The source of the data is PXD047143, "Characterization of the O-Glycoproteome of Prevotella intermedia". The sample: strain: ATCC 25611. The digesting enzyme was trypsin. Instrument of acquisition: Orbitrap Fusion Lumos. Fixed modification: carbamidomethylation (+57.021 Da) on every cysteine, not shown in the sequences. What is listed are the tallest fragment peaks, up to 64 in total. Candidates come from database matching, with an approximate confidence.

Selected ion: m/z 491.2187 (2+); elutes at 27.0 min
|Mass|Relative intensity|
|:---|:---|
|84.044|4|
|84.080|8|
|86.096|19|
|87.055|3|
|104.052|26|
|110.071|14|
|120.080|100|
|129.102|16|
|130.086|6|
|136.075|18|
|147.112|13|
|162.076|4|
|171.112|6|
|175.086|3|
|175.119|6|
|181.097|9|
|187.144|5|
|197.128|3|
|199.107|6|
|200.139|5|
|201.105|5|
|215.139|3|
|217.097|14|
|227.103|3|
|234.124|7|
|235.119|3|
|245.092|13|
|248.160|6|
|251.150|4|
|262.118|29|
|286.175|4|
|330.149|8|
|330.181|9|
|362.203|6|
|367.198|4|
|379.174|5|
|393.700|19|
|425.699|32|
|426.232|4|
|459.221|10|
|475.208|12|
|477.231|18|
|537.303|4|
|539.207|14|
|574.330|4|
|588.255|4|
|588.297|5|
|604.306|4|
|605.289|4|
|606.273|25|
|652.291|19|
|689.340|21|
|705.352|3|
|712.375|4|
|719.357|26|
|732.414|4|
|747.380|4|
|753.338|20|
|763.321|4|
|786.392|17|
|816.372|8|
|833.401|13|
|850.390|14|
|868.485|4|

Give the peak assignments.
175.119 is y(1), 379.174 is y(3), 539.207 is y(4), 652.291 is y(5), 753.338 is y(6), 850.390 is y(7), 425.699 is y(7)++, 330.149 is b(3), 475.208 is y(4)-CH4SO, 689.340 is y(6)-CH4SO, 786.392 is y(7)-CH4SO, 393.700 is y(7)-CH4SO++, 201.105 is a(2), 459.221 is precursor-CH4SO++, 86.096 is immonium L/I, 104.052 is immonium M

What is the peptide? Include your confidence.
1. MPTLCGM[Oxidation]R	very strong, 99%

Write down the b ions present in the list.
b3.

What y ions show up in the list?
y1, y3, y4, y5, y6 and y7.